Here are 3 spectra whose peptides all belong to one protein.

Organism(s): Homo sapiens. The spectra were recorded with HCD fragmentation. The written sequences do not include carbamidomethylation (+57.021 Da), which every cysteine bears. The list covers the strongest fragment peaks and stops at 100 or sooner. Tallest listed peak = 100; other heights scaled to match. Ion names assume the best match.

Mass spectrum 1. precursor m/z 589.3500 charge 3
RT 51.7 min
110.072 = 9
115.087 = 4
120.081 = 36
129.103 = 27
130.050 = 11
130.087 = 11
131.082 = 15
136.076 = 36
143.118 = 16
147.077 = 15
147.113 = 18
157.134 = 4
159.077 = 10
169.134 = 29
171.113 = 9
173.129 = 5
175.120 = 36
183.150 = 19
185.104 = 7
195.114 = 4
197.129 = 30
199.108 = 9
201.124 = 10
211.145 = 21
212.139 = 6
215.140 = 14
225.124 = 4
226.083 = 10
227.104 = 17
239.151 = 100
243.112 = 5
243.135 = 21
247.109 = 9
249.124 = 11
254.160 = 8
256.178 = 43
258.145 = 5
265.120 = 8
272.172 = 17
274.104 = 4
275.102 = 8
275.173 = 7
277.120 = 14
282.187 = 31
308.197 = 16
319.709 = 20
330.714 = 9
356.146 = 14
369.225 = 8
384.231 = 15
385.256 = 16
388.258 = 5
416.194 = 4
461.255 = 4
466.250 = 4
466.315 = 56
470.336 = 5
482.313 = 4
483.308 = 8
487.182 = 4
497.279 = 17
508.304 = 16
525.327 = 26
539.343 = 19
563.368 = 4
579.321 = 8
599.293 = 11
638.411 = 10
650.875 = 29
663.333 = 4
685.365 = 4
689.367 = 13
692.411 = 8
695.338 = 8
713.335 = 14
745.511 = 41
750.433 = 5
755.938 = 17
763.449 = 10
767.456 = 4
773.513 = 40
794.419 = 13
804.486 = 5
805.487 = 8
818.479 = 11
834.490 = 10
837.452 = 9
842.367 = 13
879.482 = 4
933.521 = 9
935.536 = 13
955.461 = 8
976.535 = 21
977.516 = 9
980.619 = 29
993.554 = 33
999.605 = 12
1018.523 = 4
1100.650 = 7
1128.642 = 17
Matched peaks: 175.120 (y1 +R); 272.172 (y2 +P); 525.327 (y4 +PR); 638.411 (y5 +L); 319.709 (y5^2); 767.456 (y6 +E); 384.231 (y6^2); 993.554 (y8 +PE); 497.279 (y8^2); 650.875 (y11^2 +PPL); 755.938 (y13^2 +PL); 256.178 (b2 +VR); 466.315 (b4 +PL); 563.368 (b5 +P); 282.187 (b5^2); 330.714 (b6^2 +P); 773.513 (b7 +L); 999.605 (b9 +PE); 1128.642 (b10 +E); 254.160 (y2-18); 508.304 (y4-17); 750.433 (y6-17); 239.151 (b2-17); 745.511 (a7); 1100.650 (a10); 308.197 (internal PLP); 356.146 (internal PEE); 663.333 (internal PPLPEE)
Likeliest peptide: VRPLPPLPEELPRPR
How sure: fairly confident
Lower-ranked matches: none in contention

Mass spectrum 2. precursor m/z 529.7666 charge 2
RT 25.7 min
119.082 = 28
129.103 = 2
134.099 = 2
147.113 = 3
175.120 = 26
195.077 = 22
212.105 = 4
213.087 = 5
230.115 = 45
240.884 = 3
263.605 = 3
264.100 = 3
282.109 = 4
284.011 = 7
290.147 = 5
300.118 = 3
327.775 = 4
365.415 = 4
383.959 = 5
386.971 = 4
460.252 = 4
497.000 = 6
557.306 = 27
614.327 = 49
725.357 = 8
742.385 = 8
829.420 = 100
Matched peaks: 175.120 (y1 +R); 290.147 (y2 +D); 460.252 (y4 +GL); 557.306 (y5 +P); 614.327 (y6 +G); 742.385 (y7 +Q); 829.420 (y8 +S); 230.115 (b2 +TQ); 725.357 (y7-17); 212.105 (b2-18); 213.087 (b2-17); 300.118 (b3-17)
Likeliest peptide: TQSQGPGLDR
How sure: confident
Lower-ranked matches: none in contention

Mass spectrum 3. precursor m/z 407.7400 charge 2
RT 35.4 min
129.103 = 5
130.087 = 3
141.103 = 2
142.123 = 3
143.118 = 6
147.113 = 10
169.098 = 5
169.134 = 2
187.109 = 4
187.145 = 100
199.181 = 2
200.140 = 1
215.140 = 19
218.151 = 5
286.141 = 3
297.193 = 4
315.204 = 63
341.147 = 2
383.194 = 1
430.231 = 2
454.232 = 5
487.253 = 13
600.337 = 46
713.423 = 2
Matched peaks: 147.113 (y1 +K); 218.151 (y2 +A); 315.204 (y3 +P); 430.231 (y4 +D); 487.253 (y5 +G); 600.337 (y6 +L); 713.423 (y7 +L); 215.140 (b2 +TL); 129.103 (y1-18); 130.087 (y1-17); 200.140 (y2-18); 297.193 (y3-18); 187.145 (a2); 141.103 (internal PA-28); 169.098 (internal PA); 286.141 (internal LGD); 341.147 (internal GDPA); 383.194 (internal LGDP)
Likeliest peptide: TLLGDPAK
How sure: confident
Lower-ranked matches: none in contention

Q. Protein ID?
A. Potassium voltage-gated channel subfamily A member 5 (KCNA5, P22460).

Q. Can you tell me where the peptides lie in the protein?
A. VRPLPPLPEELPRPR (75-89), TLLGDPAK (144-151), TQSQGPGLDR (541-550).

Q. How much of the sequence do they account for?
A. Coverage by residue: 33 of 613 (5%).